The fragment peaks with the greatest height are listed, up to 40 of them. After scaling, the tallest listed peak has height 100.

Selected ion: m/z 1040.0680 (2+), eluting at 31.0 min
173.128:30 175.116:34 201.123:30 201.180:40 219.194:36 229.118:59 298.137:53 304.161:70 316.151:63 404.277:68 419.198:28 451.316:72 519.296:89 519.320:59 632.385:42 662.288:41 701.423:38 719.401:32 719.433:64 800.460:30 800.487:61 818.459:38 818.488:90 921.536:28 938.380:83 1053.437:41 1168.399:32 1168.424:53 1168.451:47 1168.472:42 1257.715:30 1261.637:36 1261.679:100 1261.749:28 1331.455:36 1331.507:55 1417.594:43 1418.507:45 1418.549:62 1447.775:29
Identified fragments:
| m/z | ion |
|---|---|
| 298.137 | internal DLS-H2O |
| 316.151 | internal DLS |
| 404.277 | b1 |
| 451.316 | y1 |
| 519.296 | b2 |
| 632.385 | b3 |
| 701.423 | b4-H2O |
| 719.433 | b4 |
| 800.487 | b5-H2O |
| 818.488 | b5 |
| 921.536 | y5 |
| 1257.715 | b9 |
| 1261.679 | y8 |
| 1447.775 | y10 |
Peptide: (+304.21)-VDLSVPGWVQQDK(+304.21)
Confidence: secure
Modified residues: an iTRAQ 8-plex tag on the N-terminus and an iTRAQ 8-plex tag on K13; Monoisotopic mass: 2078.1622 Da; Precursor mass error: -19.6 ppm; Matched intensity: 42%; Backbone bonds with an ion: 8 of 12; Precursor neutral mass: 2078.121 Da; Order not shown by the fragments: P6-W8, Q10-D12

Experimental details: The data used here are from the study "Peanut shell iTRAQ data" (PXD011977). The sample was obtained from Arachis hypogaea. Sample details: run type: fraction series; material: shell; extract: high-pH reversed-phase peptide fraction; itraq channels: mixed treatment conditions. The proteins had been digested by trypsin. MS/MS acquired on TripleTOF 5600.